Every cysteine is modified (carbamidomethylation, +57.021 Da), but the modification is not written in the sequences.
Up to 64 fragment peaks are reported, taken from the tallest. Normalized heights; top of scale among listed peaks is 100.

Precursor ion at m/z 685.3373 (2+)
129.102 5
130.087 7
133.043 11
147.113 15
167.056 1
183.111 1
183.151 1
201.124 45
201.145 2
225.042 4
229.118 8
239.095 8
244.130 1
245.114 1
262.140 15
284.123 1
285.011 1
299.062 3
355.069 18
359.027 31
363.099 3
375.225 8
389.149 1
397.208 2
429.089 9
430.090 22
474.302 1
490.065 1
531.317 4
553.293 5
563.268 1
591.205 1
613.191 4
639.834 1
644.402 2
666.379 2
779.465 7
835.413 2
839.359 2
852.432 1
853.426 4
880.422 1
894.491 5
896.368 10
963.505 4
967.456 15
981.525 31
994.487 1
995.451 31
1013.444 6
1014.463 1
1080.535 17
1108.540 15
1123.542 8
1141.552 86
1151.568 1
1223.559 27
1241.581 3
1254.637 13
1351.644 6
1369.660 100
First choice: DICSDILGVLDK with a sodium ion in place of a proton (+21.982 Da) (unlocalised) - 90%
Fragment annotation: y1-H2O = 129.102; y1-NH3 = 130.087; C(cam) immonium = 133.043; y1 = 147.113; a2 = 201.124; b2 = 229.118; y2-H2O = 244.130; y2-NH3 = 245.114; y2 = 262.140; y3 = 375.225; b3 = 389.149; y5 = 531.317; b5 = 613.191; y6 = 644.402; b7 = 839.359; y8 = 894.491; y9-H2O = 963.505; a9 = 967.456; y9 = 981.525; b9 = 995.451; a10 = 1080.535; b10 = 1108.540; y10-H2O = 1123.542; y10 = 1141.552; b11 = 1223.559; y11 = 1254.637; prec = 1369.660

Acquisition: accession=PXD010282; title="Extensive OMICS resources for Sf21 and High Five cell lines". Species listed for the study: Spodoptera frugiperda and Trichoplusia ni. Conditions of this sample: strain: High Five; material: cells; extract: tryptic peptides, high pH reversed-phase prefractionated; method: MaxQuant Andromeda peak list, HCD FTMS. Digest: trypsin. The peak lists were processed by MaxQuant, which moves fragments of known charge to their 1+ m/z.